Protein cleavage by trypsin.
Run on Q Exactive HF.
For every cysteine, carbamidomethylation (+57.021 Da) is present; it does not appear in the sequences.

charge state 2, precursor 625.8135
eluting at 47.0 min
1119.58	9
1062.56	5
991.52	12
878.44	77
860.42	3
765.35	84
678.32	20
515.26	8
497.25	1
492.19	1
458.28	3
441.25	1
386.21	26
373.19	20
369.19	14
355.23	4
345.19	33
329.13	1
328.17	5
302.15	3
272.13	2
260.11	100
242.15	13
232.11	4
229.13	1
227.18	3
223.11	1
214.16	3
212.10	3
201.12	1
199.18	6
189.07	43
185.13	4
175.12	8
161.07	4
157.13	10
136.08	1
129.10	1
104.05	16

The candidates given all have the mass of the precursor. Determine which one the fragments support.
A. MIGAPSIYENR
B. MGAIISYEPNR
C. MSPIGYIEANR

Chosen: B (MGAIISYEPNR). Matching b and y ions: 5 for A, 12 for B and 2 for C.

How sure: very high, 99%
Assigned peaks: M immonium (104.05); Y immonium (136.08); internal AI-CO (157.13); a2 (161.07); y1 (175.12); internal AI (185.13); b2 (189.07); internal II-CO (199.18); internal IS (201.12); internal PN (212.10); internal II (227.18); a3 (232.11); internal GAI (242.15); b3 (260.11); y2-NH3 (272.13); a4 (345.19); internal GAII (355.23); y3-NH3 (369.19); b4 (373.19); y3 (386.21); y4-H2O (497.25); y4 (515.26); y5 (678.32); y6 (765.35); y7-H2O (860.42); y7 (878.44); y8 (991.52); y9 (1062.56); y10 (1119.58)